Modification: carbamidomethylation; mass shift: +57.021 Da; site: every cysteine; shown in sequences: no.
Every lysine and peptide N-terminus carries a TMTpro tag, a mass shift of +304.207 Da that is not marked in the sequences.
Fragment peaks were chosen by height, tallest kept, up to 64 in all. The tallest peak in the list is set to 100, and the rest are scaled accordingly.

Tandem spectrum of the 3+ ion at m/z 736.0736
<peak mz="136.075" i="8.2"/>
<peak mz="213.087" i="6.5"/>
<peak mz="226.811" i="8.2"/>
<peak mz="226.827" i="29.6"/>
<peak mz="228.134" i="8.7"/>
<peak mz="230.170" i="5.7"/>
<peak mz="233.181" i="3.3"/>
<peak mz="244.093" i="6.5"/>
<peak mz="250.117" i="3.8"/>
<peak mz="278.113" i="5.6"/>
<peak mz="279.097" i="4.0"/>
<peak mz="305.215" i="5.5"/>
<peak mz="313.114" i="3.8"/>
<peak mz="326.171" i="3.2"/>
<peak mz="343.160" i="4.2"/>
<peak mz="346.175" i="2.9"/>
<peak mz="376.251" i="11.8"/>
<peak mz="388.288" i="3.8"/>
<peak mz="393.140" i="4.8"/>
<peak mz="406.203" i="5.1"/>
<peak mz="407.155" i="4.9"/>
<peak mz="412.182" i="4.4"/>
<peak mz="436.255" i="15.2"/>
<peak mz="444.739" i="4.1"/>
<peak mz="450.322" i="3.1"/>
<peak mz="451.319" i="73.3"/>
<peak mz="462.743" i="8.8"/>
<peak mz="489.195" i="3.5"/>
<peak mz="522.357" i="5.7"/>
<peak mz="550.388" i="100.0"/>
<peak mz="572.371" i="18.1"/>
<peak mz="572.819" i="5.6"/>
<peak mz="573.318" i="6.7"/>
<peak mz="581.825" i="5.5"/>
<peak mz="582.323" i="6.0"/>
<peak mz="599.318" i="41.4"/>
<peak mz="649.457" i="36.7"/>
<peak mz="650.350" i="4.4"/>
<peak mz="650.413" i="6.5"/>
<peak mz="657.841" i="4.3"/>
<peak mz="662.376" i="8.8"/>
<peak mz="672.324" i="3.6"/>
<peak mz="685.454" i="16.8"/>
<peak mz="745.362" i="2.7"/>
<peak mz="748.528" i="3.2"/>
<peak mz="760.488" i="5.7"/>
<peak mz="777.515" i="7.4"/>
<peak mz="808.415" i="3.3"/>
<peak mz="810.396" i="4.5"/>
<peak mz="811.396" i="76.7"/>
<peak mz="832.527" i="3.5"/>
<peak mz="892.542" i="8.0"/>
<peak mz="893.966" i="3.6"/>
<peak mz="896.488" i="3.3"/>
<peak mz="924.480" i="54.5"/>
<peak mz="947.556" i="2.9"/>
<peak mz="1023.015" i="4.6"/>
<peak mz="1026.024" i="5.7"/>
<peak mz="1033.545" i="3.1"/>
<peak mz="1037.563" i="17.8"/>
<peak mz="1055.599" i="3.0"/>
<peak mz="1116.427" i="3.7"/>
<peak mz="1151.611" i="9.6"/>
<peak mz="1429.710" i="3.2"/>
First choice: MYPDILNYDQVVK - very high
Modifications: only the fixed ones; Matched intensity: 69%; Observed mass: 2205.199 Da; Order taken from the database: P3-D4
Ions assigned:
* 451.319 = y1
* 550.388 = y2
* 649.457 = y3
* 777.515 = y4
* 892.542 = y5
* 1055.599 = y6
* 436.255 = b1
* 599.318 = b2
* 811.396 = b4
* 924.480 = b5
* 1037.563 = b6
* 1151.611 = b7
* 1429.710 = b9
* 760.488 = y4-NH3
* 896.488 = a5
* 213.087 = int. PD
* 228.134 = int. LN
* 244.093 = int. DQ
* 250.117 = int. NY-CO
* 278.113 = int. NY
* 279.097 = int. YD
* 326.171 = int. PDI
* 343.160 = int. DQV
* 393.140 = int. NYD
* 407.155 = int. YDQ
* 136.075 = immonium Y
* 305.215 = tag ion

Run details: Proteolysis was carried out with trypsin. These spectra were measured on Orbitrap Fusion Lumos.